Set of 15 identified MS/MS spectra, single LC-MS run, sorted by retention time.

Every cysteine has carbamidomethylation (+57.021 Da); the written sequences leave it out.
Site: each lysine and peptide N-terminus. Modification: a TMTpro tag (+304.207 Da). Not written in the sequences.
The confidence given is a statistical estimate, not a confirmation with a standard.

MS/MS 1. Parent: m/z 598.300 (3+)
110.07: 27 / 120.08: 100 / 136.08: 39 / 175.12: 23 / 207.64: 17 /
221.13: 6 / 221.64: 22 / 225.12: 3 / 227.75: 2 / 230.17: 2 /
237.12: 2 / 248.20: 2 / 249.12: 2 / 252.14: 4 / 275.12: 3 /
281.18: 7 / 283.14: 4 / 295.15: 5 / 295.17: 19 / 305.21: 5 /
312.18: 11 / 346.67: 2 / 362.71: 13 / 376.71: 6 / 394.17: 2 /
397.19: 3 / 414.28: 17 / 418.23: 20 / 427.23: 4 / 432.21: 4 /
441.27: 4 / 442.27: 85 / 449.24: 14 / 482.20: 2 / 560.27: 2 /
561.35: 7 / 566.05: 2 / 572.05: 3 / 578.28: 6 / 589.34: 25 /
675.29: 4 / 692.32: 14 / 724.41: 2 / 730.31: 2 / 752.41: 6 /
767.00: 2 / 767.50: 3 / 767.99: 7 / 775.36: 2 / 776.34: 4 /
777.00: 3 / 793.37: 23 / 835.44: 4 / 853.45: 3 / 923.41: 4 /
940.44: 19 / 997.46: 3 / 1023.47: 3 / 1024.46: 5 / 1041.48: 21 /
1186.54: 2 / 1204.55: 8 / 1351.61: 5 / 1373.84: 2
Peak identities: {"y1 +R": 175.12, "y2 +H": 312.18, "y3 +H": 449.24, "y3++": 225.12, "y4 +E": 578.28, "y5 +N": 692.32, "y5++": 346.67, "y6 +T": 793.37, "y6++": 397.19, "y7 +F": 940.44, "y8 +T": 1041.48, "y9 +Y": 1204.55, "y10 +F": 1351.61, "b1 +H": 442.27, "b1++": 221.64, "b2 +F": 589.34, "b2++": 295.17, "b3 +Y": 752.41, "b3++": 376.71, "b4 +T": 853.45, "b4++": 427.23, "y2-NH3": 295.15, "y3-NH3": 432.21, "y4-H2O": 560.27, "y5-NH3": 675.29, "y6-H2O": 775.36, "y6-NH3": 776.34, "y7-NH3": 923.41, "y8-H2O": 1023.47, "y8-NH3": 1024.46, "y9-H2O": 1186.54, "b4-H2O": 835.44, "b4-H2O++": 418.23, "a1": 414.28, "a2": 561.35, "a3": 724.41, "TF-CO internal": 221.13, "TF internal": 249.12, "HH internal": 275.12, "TNEH internal": 482.20, "imm(H)": 110.07, "imm(F)": 120.08, "imm(Y)": 136.08, "cleaved tag": 305.21}
Putative IDs:
1) HFYTFTNEHHR - 99%

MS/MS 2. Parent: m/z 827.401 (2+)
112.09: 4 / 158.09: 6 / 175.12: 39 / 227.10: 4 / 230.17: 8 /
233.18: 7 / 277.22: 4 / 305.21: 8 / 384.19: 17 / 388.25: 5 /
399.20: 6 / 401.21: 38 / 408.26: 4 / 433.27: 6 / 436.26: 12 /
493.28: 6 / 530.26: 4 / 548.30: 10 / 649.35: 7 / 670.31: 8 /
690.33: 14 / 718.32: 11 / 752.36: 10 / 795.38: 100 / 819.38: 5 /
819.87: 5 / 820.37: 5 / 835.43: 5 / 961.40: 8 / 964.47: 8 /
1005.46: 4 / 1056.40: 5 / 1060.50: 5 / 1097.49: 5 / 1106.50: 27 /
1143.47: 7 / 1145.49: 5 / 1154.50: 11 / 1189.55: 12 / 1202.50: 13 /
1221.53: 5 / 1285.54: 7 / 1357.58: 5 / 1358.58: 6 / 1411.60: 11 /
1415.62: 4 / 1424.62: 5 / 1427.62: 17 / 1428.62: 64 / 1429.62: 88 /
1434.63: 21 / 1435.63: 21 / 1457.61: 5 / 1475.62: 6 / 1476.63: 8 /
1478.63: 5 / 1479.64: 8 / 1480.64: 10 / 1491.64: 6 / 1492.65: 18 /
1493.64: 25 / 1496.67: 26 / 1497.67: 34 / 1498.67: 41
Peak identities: {"y1 +R": 175.12, "y5": 690.33, "y6 +E": 819.38, "y7 +W": 1005.46, "y8 +T": 1106.50, "y9 +D": 1221.53, "b1 +Q": 433.27, "b2 +D": 548.30, "b3 +T": 649.35, "b4 +W": 835.43, "b5 +E": 964.47, "y1-NH3": 158.09, "imm(R-NH3)": 112.09, "cleaved tag": 305.21}
Putative IDs:
1) QDTWEQQQMR - 90%

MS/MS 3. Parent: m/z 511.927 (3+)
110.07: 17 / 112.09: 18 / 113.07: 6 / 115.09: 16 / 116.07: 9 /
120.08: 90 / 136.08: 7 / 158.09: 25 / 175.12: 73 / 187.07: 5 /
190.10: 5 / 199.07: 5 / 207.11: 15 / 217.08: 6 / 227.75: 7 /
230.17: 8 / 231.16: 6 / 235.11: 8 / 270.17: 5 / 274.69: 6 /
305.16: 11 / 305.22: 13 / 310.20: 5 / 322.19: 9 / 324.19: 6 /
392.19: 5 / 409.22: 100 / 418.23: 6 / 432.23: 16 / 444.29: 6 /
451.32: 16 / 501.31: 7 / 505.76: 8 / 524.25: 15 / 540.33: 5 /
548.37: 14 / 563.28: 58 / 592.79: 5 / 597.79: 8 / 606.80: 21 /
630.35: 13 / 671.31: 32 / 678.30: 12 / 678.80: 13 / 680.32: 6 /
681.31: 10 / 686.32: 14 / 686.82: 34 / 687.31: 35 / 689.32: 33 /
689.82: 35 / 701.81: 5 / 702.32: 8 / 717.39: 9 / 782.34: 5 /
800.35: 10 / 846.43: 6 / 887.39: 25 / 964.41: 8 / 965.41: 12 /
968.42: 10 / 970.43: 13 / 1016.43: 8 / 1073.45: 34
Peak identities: {"y1 +R": 175.12, "y2 +F": 322.19, "y3 +S": 409.22, "y4 +D": 524.25, "y5 +F": 671.31, "y6 +E": 800.35, "y7 +S": 887.39, "y8 +E": 1016.43, "y9 +G": 1073.45, "b1++ +R": 231.16, "b3++ +GE": 324.19, "b5++ +SE": 432.23, "b6++ +F": 505.76, "b7++ +D": 563.28, "b8++ +S": 606.80, "y1-NH3": 158.09, "y2-NH3": 305.16, "y3-NH3": 392.19, "y6-H2O": 782.34, "b2-NH3": 501.31, "b3-NH3": 630.35, "b4-NH3": 717.39, "b5-NH3": 846.43, "b8-H2O++": 597.79, "GE internal": 187.07, "ES-H2O internal": 199.07, "SF-CO internal": 207.11, "ES internal": 217.08, "SF internal": 235.11, "imm(R-NH3)": 112.09, "imm(F)": 120.08, "cleaved tag": 305.22}
Putative IDs:
1) RGESEFDSFR - 99%

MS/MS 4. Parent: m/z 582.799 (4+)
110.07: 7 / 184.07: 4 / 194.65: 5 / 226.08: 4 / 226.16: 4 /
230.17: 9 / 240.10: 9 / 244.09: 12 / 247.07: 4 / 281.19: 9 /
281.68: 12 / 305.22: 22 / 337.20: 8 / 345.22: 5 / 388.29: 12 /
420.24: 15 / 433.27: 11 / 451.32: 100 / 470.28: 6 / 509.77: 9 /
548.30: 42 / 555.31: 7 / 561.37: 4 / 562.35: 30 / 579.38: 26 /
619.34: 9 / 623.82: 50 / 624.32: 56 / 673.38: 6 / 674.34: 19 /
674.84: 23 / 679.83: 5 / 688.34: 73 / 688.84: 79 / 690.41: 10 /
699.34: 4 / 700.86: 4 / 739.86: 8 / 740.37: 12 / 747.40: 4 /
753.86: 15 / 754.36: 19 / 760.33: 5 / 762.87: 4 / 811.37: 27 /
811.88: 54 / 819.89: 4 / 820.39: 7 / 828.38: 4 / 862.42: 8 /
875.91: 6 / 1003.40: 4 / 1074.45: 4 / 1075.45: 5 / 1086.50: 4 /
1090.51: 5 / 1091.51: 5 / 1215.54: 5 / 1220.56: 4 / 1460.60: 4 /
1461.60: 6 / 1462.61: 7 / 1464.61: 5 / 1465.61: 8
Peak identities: {"y1 +K": 451.32, "y1++": 226.16, "y2 +Q": 579.38, "b1 +Q": 433.27, "b2 +D": 548.30, "b3 +A": 619.34, "b4 +Q": 747.40, "b5 +D": 862.42, "b6++ +R": 509.77, "b8++ +LD": 623.82, "b9++ +E": 688.34, "b10++ +M": 753.86, "b11++ +D": 811.37, "y2-H2O": 561.37, "y2-NH3": 562.35, "y2-NH3++": 281.68, "y3-NH3": 690.41, "b9-NH3++": 679.83, "QD internal": 244.09, "MD internal": 247.07, "cleaved tag": 305.22, "b8++ M+1": 624.32, "b9++ M+1": 688.84, "b10++ M+1": 754.36}
Putative IDs:
1) QDAQDRLDEMDQQK - 99%

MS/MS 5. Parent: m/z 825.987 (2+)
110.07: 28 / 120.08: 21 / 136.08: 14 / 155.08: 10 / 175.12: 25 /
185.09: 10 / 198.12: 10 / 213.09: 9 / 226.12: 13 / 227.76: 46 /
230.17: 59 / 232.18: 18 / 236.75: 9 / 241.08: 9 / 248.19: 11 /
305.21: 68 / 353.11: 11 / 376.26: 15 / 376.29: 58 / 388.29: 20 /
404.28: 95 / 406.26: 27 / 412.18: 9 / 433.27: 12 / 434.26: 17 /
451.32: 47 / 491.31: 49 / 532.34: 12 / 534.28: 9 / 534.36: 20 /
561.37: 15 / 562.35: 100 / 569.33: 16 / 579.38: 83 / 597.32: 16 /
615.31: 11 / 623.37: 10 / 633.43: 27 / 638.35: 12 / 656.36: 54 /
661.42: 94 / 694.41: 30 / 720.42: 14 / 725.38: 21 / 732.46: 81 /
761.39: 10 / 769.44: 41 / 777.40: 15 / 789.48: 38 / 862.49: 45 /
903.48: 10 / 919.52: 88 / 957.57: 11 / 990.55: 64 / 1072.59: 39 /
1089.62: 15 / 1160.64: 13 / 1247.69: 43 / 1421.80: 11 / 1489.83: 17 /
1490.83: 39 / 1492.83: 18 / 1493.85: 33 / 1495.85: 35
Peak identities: {"y1 +K": 451.32, "y2 +Q": 579.38, "y3 +D": 694.41, "y5 +PA": 862.49, "y6 +G": 919.52, "y7 +A": 990.55, "y8 +V": 1089.62, "y9 +A": 1160.64, "y10 +S": 1247.69, "b1 +V": 404.28, "b2 +S": 491.31, "b3 +A": 562.35, "b4 +V": 661.42, "b5 +A": 732.46, "b6 +G": 789.48, "b8 +PA": 957.57, "b9 +D": 1072.59, "y2-H2O": 561.37, "a1": 376.29, "a3": 534.36, "a4": 633.43, "GP internal": 155.08, "AGP internal": 226.12, "PADQ internal": 412.18, "cleaved tag": 305.21}
Putative IDs:
1) VSAVAGPADQK - 99%

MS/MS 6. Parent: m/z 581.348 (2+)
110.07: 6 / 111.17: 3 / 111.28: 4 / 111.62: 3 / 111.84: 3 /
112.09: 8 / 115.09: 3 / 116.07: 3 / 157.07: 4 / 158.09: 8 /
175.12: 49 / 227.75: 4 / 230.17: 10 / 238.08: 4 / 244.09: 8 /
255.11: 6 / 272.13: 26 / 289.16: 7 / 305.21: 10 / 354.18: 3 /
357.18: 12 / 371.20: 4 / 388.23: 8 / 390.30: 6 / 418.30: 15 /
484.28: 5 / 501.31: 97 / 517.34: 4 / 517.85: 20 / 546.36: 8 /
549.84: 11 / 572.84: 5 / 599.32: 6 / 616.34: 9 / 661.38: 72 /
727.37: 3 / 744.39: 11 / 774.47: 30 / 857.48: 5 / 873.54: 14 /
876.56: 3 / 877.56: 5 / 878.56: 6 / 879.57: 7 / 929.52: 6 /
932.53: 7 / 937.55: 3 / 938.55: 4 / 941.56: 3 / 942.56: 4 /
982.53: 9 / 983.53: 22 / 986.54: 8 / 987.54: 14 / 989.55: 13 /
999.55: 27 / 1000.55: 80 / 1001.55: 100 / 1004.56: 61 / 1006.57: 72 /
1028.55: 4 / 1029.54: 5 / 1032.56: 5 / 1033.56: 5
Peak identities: {"y1 +R": 175.12, "y2 +N": 289.16, "y3 +V": 388.23, "y4 +L": 501.31, "y5 +D": 616.34, "y6 +Q": 744.39, "b1 +L": 418.30, "b2 +Q": 546.36, "b3 +D": 661.38, "b4 +L": 774.47, "b5 +V": 873.54, "y1-NH3": 158.09, "y2-NH3": 272.13, "y3-NH3": 371.20, "y4-NH3": 484.28, "y5-NH3": 599.32, "y6-NH3": 727.37, "a1": 390.30, "precursor-NH3++": 572.84, "QDL internal": 357.18, "imm(R-NH3)": 112.09, "cleaved tag": 305.21}
Putative IDs:
1) LQDLVNR - 99%

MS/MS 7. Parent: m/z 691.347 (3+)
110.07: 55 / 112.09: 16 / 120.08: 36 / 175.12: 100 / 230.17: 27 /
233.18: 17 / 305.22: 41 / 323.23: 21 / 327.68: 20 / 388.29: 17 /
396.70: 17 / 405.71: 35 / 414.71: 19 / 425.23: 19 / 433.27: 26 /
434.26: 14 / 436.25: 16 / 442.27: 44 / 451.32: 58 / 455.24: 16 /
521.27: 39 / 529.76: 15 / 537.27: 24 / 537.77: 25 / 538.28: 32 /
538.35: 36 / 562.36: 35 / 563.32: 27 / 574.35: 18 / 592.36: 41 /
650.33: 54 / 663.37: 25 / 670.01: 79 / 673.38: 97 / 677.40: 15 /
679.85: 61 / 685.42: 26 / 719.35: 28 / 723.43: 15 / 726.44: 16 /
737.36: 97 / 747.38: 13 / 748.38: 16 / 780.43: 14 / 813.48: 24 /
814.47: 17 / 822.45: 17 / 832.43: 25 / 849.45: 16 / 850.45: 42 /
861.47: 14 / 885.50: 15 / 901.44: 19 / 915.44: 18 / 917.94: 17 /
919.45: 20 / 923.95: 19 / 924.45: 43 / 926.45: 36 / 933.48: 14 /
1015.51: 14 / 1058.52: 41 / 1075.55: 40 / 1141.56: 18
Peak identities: {"y1 +R": 175.12, "y6": 849.45, "y6++": 425.23, "y8 +PE": 1075.55, "y8++": 538.28, "b3 +TED": 650.33, "b4 +S": 737.36, "b5 +L": 850.45, "y4-NH3": 574.35, "y8-NH3": 1058.52, "y8-NH3++": 529.76, "b4-H2O": 719.35, "b5-H2O": 832.43, "b6-CH4SO": 933.48, "a5": 822.45, "precursor-CH4SO+++": 670.01, "imm(R-NH3)": 112.09, "imm(F)": 120.08, "cleaved tag": 305.22}
Putative IDs:
1) TEDSLM[+15.9949]PEEEFLRR - 90%

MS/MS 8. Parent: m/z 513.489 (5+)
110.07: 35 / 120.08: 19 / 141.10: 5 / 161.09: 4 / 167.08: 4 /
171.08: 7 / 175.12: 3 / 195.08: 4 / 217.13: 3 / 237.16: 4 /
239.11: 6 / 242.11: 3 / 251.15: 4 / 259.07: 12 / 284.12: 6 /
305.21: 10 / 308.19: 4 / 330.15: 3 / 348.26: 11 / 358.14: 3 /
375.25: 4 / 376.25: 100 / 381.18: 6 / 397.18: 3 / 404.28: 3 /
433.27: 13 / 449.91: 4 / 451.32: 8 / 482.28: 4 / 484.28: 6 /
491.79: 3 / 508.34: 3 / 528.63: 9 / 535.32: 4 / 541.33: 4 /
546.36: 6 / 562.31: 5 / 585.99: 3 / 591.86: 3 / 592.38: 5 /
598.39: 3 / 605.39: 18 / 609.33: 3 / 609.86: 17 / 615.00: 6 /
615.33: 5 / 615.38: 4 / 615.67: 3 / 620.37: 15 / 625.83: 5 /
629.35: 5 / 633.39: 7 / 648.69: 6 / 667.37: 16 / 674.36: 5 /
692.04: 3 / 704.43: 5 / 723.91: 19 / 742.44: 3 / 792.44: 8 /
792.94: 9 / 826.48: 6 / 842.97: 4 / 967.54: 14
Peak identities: {"y1 +K": 451.32, "y2 +F": 598.39, "y4 +PM": 826.48, "y5++ +R": 491.79, "y6++ +V": 541.33, "y7++ +H": 609.86, "y8++ +D": 667.37, "y9++ +L": 723.91, "y10++ +H": 792.44, "y10+++": 528.63, "y11++ +T": 842.97, "y11+++": 562.31, "y12+++ +A": 585.99, "y13+++ +S": 615.00, "y14+++ +T": 648.69, "b1 +A": 376.25, "b3 +PF": 620.37, "a1": 348.26, "a3": 592.38, "TH internal": 239.11, "HL internal": 251.15, "SATH internal": 397.18, "imm(H)": 110.07, "imm(F)": 120.08, "cleaved tag": 305.21, "y10++ M+1": 792.94}
Putative IDs:
1) APFTSATHLDHVRPMFK - 99%

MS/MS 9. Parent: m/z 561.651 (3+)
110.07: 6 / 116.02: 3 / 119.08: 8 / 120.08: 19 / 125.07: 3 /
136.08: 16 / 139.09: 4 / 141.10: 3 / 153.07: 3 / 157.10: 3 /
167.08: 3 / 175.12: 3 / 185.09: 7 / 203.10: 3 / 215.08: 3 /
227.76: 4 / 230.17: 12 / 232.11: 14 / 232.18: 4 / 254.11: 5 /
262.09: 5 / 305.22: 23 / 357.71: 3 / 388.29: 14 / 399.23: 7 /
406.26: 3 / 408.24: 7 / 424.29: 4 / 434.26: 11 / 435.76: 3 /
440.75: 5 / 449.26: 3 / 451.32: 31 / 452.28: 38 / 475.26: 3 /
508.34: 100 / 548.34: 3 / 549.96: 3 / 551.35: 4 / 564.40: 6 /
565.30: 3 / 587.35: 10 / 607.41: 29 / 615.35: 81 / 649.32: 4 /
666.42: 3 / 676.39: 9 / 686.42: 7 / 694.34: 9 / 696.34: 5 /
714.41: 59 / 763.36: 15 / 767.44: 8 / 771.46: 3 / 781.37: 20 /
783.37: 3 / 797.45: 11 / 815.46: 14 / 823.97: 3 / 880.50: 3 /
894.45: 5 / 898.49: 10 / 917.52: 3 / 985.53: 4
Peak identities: {"y1 +K": 451.32, "y2 +G": 508.34, "y3 +V": 607.41, "y4 +C": 767.44, "b1 +F": 452.28, "b2 +Y": 615.35, "b3 +V": 714.41, "b4 +T": 815.46, "b4-H2O": 797.45, "b5-H2O": 898.49, "a1": 424.29, "a2": 587.35, "a3": 686.42, "VG internal": 157.10, "TT-H2O internal": 185.09, "TT internal": 203.10, "TC internal": 262.09, "imm(F)": 120.08, "imm(Y)": 136.08, "cleaved tag": 305.22}
Putative IDs:
1) FYVTTCVGK - 99%

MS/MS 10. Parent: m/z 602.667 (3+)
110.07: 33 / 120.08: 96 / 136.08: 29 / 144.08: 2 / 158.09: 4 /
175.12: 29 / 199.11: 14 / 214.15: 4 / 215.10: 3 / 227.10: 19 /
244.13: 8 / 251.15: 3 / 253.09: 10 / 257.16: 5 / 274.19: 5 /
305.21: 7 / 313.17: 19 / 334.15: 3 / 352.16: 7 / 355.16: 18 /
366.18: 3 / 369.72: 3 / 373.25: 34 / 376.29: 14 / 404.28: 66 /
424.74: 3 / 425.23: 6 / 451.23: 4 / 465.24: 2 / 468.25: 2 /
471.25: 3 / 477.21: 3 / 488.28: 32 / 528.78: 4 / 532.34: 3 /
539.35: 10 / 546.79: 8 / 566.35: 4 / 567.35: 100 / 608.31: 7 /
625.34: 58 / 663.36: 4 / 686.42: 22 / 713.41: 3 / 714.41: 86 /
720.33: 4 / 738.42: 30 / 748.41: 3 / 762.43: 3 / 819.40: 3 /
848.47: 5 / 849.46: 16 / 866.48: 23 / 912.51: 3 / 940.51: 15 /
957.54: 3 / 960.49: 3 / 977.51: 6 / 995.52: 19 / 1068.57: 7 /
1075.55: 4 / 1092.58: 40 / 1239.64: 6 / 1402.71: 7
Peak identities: {"y1 +R": 175.12, "y2 +V": 274.19, "y3 +V": 373.25, "y4 +D": 488.28, "y5 +H": 625.34, "y5++": 313.17, "y6 +I": 738.42, "y6++": 369.72, "y7 +Q": 866.48, "y8 +E": 995.52, "y9 +P": 1092.58, "y9++": 546.79, "y10 +F": 1239.64, "y11 +Y": 1402.71, "b1 +V": 404.28, "b2 +Y": 567.35, "b3 +F": 714.41, "b5 +PE": 940.51, "b6 +Q": 1068.57, "y1-NH3": 158.09, "y2-NH3": 257.16, "y4-NH3": 471.25, "y5-NH3": 608.31, "y7-H2O": 848.47, "y7-NH3": 849.46, "y7-H2O++": 424.74, "y7-NH3++": 425.23, "y8-H2O": 977.51, "y9-NH3": 1075.55, "a1": 376.29, "a2": 539.35, "a3": 686.42, "a5": 912.51, "PE-CO internal": 199.11, "DV internal": 215.10, "PE internal": 227.10, "IH internal": 251.15, "HD internal": 253.09, "HDV internal": 352.16, "PEQ internal": 355.16, "IHD internal": 366.18, "HDVV internal": 451.23, "IHDV internal": 465.24, "PEQI internal": 468.25, "PEQIHD internal": 720.33, "imm(H)": 110.07, "imm(F)": 120.08, "imm(Y)": 136.08, "cleaved tag": 305.21}
Putative IDs:
1) VYFPEQIHDVVR - 99%

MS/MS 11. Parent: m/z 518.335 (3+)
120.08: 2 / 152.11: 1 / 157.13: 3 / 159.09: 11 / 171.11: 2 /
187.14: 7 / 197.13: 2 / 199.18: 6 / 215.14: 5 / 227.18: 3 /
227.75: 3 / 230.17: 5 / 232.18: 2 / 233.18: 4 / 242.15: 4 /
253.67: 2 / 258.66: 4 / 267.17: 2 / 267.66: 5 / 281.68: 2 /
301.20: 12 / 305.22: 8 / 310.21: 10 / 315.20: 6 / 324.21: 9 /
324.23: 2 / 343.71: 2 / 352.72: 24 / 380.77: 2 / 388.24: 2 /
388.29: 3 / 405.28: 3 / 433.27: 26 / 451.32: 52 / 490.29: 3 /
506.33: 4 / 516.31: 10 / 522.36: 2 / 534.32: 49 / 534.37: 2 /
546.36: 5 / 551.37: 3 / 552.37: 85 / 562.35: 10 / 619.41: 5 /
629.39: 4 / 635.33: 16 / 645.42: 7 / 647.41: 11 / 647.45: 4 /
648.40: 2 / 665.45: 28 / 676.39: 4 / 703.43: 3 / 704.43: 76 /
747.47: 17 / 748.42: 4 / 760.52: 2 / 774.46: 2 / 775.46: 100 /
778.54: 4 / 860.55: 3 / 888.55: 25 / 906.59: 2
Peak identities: {"y1 +K": 451.32, "y2 +T": 552.37, "y3 +L": 665.45, "y4 +L": 778.54, "y6 +GA": 906.59, "b1 +Q": 433.27, "b2 +T": 534.32, "b3 +I": 647.41, "b4 +G": 704.43, "b5 +A": 775.46, "b6 +L": 888.55, "y3-H2O++": 324.23, "y4-H2O": 760.52, "y4-H2O++": 380.77, "b2-H2O": 516.31, "b3-H2O": 629.39, "a1": 405.28, "a2": 506.33, "a3": 619.41, "a5": 747.47, "a6": 860.55, "IG internal": 171.11, "TI-CO internal": 187.14, "TI-H2O internal": 197.13, "LL-CO internal": 199.18, "TI internal": 215.14, "LL internal": 227.18, "IGA internal": 242.15, "cleaved tag": 305.22}
Putative IDs:
1) QTIGALLTK - 99%

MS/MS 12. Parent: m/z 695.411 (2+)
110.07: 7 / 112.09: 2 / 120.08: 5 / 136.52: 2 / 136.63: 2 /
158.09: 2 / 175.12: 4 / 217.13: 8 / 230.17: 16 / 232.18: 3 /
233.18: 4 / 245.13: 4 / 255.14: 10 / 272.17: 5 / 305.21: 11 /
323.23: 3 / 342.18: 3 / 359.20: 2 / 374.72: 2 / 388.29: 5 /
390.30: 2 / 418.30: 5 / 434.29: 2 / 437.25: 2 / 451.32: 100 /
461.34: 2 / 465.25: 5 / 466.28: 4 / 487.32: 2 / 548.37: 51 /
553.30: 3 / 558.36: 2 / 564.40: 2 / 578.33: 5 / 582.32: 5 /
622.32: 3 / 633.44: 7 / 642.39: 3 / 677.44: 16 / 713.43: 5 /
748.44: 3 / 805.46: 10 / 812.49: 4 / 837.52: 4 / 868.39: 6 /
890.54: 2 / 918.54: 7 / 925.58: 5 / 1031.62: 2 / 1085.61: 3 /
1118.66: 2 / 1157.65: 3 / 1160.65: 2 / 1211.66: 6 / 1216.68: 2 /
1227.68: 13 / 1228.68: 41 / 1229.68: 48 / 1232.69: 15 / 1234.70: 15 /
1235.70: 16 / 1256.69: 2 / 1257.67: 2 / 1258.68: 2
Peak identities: {"y1 +R": 175.12, "y2 +P": 272.17, "y3 +S": 359.20, "y6 +GLL": 642.39, "y7 +A": 713.43, "y8 +V": 812.49, "y9 +L": 925.58, "b1 +C": 465.25, "b2 +L": 578.33, "b4 +VA": 748.44, "b5 +G": 805.46, "b6 +L": 918.54, "b7 +L": 1031.62, "b8 +S": 1118.66, "y1-NH3": 158.09, "y2-NH3": 255.14, "y3-NH3": 342.18, "a1": 437.25, "a6": 890.54, "imm(R-NH3)": 112.09, "cleaved tag": 305.21}
Putative IDs:
1) CLVAGLLSPR - 90%

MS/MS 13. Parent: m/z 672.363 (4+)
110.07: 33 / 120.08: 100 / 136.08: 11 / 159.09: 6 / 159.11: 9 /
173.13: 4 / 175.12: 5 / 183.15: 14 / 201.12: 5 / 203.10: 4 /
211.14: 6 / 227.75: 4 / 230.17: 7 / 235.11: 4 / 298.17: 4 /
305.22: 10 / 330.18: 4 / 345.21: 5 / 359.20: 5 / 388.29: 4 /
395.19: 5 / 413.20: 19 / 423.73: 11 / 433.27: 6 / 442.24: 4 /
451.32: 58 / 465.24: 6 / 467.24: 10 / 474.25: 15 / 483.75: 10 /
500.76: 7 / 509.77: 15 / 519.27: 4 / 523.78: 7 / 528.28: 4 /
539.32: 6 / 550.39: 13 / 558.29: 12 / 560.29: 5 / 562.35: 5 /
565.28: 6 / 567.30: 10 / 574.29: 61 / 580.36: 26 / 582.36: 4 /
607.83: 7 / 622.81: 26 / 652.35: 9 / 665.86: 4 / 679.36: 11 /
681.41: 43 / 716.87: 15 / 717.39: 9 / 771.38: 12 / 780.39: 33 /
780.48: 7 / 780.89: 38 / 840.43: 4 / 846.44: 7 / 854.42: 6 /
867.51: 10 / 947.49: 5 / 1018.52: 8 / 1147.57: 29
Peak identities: {"y1 +K": 451.32, "y2 +E": 580.36, "y3 +T": 681.41, "y4 +V": 780.48, "y5 +S": 867.51, "b1 +Q": 433.27, "b3++ +FH": 359.20, "b4 +E": 846.44, "b4++": 423.73, "b5 +T": 947.49, "b5++": 474.25, "b6 +A": 1018.52, "b6++": 509.77, "b7 +E": 1147.57, "b7++": 574.29, "b8++ +P": 622.81, "b9++ +I": 679.36, "b11++ +SD": 780.39, "y2-H2O": 562.35, "b5-H2O++": 465.24, "b6-H2O++": 500.76, "b7-H2O++": 565.28, "b11-H2O++": 771.38, "IS-CO internal": 173.13, "PI-CO internal": 183.15, "IS internal": 201.12, "PI internal": 211.14, "PIS internal": 298.17, "PISD internal": 413.20, "imm(H)": 110.07, "imm(F)": 120.08, "cleaved tag": 305.22, "b11++ M+1": 780.89}
Putative IDs:
1) QFHETAEPISDFLSVTEK - 99%

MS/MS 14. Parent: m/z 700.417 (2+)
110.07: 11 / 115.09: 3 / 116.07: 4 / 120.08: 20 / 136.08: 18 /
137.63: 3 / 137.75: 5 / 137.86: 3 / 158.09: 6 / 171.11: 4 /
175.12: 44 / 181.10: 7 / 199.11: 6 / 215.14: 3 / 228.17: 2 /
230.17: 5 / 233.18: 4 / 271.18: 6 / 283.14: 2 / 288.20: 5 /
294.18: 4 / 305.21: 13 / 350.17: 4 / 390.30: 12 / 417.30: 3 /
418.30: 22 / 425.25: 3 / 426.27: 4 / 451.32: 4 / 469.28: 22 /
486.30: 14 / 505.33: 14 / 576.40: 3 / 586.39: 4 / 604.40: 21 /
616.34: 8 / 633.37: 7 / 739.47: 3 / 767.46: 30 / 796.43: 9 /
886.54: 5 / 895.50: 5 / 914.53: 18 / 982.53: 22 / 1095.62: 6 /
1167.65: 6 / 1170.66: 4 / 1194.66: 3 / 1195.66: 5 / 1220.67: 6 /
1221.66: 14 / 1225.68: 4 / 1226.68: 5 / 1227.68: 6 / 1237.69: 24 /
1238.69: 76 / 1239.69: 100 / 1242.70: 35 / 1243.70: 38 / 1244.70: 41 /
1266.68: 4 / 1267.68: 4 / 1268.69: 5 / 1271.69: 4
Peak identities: {"y1 +R": 175.12, "y2 +L": 288.20, "y4 +PT": 486.30, "y5 +F": 633.37, "y6 +Y": 796.43, "y7 +V": 895.50, "y8 +S": 982.53, "b1 +I": 418.30, "b2 +S": 505.33, "b3 +V": 604.40, "b4 +Y": 767.46, "b5 +F": 914.53, "y1-NH3": 158.09, "y2-NH3": 271.18, "y4-NH3": 469.28, "y5-NH3": 616.34, "b3-H2O": 586.39, "a1": 390.30, "a3": 576.40, "a4": 739.47, "a5": 886.54, "SVY internal": 350.17, "imm(F)": 120.08, "imm(Y)": 136.08, "cleaved tag": 305.21}
Putative IDs:
1) ISVYFPTLR - 99%

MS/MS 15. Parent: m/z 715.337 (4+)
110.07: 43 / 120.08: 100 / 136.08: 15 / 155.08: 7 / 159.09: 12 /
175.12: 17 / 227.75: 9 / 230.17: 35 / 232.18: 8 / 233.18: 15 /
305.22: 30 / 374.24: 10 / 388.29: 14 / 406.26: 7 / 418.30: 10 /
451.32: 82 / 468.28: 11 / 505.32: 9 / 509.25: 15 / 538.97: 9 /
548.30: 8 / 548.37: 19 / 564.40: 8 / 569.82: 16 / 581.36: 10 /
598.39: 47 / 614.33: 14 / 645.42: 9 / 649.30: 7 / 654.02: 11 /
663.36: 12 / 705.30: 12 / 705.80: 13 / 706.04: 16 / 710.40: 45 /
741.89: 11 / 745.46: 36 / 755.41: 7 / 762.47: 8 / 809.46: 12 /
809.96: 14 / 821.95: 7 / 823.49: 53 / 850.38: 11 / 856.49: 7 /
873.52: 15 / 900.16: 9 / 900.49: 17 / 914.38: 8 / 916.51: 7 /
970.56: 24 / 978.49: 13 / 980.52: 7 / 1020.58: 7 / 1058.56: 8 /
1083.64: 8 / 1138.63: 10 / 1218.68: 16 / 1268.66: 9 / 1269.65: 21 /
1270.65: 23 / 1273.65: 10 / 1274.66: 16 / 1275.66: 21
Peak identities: {"y1 +R": 175.12, "y5": 509.25, "y10": 914.38, "b1 +Y": 468.28, "b2 +I": 581.36, "b3 +E": 710.40, "b4 +L": 823.49, "b5 +F": 970.56, "b6 +L": 1083.64, "y7-CH4SO": 649.30, "y10-CH4SO": 850.38, "imm(F)": 120.08, "imm(Y)": 136.08, "cleaved tag": 305.22}
Putative IDs:
1) YIELFLNSTPGGGSGM[+15.9949]GGSGM[+15.9949]GGYGR - 90%

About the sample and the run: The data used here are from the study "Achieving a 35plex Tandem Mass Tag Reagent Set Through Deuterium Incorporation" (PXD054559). Species sampled: Homo sapiens. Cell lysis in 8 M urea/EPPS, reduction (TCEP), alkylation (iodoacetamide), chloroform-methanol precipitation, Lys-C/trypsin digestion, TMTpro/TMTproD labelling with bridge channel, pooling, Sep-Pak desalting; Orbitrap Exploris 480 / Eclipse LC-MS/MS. Sample details: material: cells. The digestion used trypsin. For these spectra the fragmentation method was HCD.